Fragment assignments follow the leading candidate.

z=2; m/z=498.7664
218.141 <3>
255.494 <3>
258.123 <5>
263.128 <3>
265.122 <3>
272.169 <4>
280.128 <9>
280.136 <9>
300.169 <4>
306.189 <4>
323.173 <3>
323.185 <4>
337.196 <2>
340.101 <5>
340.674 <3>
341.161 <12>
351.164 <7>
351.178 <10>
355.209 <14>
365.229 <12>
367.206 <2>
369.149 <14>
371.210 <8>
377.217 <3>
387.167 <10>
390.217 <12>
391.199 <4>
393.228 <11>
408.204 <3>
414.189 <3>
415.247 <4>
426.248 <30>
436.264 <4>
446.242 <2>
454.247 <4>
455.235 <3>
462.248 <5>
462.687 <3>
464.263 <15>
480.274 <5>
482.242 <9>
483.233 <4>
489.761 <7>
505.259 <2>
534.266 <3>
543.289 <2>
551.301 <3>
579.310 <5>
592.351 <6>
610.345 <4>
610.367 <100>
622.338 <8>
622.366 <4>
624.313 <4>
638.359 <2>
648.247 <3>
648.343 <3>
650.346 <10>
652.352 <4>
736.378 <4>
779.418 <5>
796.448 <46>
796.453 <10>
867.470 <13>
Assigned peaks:
mz,ion
258.12,internal-AW
300.17,internal-WL
337.20,y3-H2O
351.18,internal-AAHA
355.21,y3
371.21,internal-AWL
387.17,b3
390.22,y7-NH3 2+
426.25,y4
482.24,b4-H2O
489.76,parent-H2O 2+
610.37,y6
624.31,b6-H2O
779.42,y7-NH3
796.45,y7
ID: EAWLAAHAK
Confidence: confident
Competing matches: none in contention
Share of listed intensity explained: 51%
Protein match: pyridoxal kinase (CCNA_00256, A0A0H3C5I0)
Residues: 201-209
Species: Caulobacter vibrioides
Measured neutral mass: 995.518 Da
Stretches of unproven order: E1-A2, L4-A5, H7-K9

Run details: Sample: Caulobacter vibrioides NA1000. Sample conditions: strain: NA1000; medium: PYE. The sample was digested using trypsin. The instrument used was timsTOF Pro.